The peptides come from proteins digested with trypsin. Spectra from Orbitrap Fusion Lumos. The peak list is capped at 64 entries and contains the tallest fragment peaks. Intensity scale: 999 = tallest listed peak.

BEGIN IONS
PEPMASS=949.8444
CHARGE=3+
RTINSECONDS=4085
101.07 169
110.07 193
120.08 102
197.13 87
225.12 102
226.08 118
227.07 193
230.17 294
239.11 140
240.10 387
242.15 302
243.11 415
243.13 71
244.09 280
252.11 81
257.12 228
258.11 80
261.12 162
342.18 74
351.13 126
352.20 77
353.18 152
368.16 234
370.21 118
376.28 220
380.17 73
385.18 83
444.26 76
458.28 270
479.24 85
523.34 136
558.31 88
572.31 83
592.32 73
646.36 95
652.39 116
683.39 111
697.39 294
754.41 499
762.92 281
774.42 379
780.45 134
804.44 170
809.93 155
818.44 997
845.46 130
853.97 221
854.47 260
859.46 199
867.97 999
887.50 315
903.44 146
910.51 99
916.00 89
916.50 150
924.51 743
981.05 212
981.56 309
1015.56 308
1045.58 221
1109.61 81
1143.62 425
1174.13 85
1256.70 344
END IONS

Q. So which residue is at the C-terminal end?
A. N (asparagine).

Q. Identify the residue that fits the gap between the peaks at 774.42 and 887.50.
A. The spacing comes out at 113.08. That corresponds to leucine or isoleucine (L/I), residue mass 113.08.

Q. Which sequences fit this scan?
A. [TMT6plex]-LDSTQLQQLHNQVLLEQQQLQN - 0.99

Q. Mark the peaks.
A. 101.07 (Imm-Q) | 110.07 (Imm-H) | 225.12 (int. LE-H2O) | 230.17 (intact tag) | 240.10 (int. EQ-H2O) | 242.15 (int. QL) | 243.11 (y2-H2O) | 243.13 (int. LE) | 244.09 (y2-NH3) | 252.11 (int. HN) | 257.12 (int. QQ) | 258.11 (int. EQ) | 261.12 (y2) | 342.18 (int. NQV) | 370.21 (int. QLQ) | 380.17 (int. HNQ) | 385.18 (int. QQQ) | 458.28 (b2) | 479.24 (int. HNQV) | 646.36 (b4) | 697.39 (b10^2) | 754.41 (b11^2) | 774.42 (b5) | 809.93 (b12-NH3^2) | 818.44 (b12^2) | 859.46 (b13-NH3^2) | 867.97 (b13^2) | 887.50 (b6) | 916.00 (b14-NH3^2) | 916.50 (b14-NH3^2 M+1) | 924.51 (b14^2) | 981.05 (b15^2) | 981.56 (b15^2 M+1) | 1015.56 (b7) | 1045.58 (b16^2) | 1109.61 (b17^2) | 1143.62 (b8) | 1256.70 (b9)

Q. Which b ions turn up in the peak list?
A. b2, b4, b5, b6, b7, b8, b9, b10, b11, b12, b13, b14, b15, b16 and b17.

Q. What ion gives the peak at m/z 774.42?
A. m/z 774.42 is identified as b5, representing the first 5 residues (LDSTQ), charge 1+.